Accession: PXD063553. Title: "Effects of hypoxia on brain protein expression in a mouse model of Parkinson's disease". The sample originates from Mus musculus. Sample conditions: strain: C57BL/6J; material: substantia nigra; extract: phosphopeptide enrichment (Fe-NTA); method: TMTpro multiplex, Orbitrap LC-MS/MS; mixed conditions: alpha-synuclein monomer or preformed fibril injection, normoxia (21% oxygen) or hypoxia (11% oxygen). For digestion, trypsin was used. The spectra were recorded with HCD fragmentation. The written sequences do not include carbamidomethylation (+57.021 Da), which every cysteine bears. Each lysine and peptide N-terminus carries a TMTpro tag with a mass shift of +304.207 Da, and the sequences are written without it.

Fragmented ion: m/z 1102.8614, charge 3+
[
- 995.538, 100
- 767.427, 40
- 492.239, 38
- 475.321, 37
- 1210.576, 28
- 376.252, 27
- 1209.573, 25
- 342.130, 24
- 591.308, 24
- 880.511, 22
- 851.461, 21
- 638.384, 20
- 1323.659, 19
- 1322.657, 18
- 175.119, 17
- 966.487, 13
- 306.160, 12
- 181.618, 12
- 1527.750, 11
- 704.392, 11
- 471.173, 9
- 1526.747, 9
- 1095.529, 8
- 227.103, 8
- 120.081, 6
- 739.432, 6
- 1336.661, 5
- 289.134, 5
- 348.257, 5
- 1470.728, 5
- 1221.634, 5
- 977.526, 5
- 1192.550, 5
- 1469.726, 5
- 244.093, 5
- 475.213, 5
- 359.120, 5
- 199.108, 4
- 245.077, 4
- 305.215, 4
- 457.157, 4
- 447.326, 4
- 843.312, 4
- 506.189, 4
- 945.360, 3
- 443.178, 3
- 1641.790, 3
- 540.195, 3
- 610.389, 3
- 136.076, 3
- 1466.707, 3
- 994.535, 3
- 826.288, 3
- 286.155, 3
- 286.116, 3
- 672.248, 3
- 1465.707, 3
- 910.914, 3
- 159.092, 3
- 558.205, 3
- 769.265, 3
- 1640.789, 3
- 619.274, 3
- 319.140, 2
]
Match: AVYELDPEDESNNGFINEDFIVWMR
Match probability: 99%
Molecular formula: C142[13C]7H217N33[15N]2O48S | Precursor error: +3.4 ppm | Protein: Cell cycle control protein 50A (Tmem30a, Q8VEK0) | Protein positions: 241-265 | Protein's organism: Mus musculus | Order not shown by the fragments: P7-E8, S11-N12
Marked peaks:
995.54	b6
767.43	b4
492.24	y3
475.32	b2
1210.58	y9 M+1
376.25	b1
1209.57	y9
342.13	int(DPE)
591.31	y4
880.51	b5
851.46	y6
638.38	b3
1323.66	y10 M+1
1322.66	y10
175.12	y1
966.49	y7
306.16	y2
1527.75	y12 M+1
704.39	y5
471.17	int(PEDE)
1526.75	y12
1095.53	y8
227.10	int(PE)
120.08	imm. F
739.43	a4
1336.66	b9
289.13	y2-NH3
348.26	a1
1470.73	y11 M+1
1221.63	b8
977.53	b6-H2O
1192.55	y9-NH3
1469.73	y11
244.09	int(NE)
475.21	y3-NH3
359.12	int(NED)
199.11	int(PE-CO)
245.08	int(ED)
305.22	tag ion
457.16	int(DPED)
447.33	a2
506.19	int(NEDF)
1641.79	y13 M+1
610.39	a3
136.08	imm. Y
1466.71	b10 M+1
286.16	int(VW)
286.12	int(NNG)
672.25	int(PEDESN)
1465.71	b10
159.09	imm. W
558.21	int(PEDES)
1640.79	y13
319.14	int(NGF)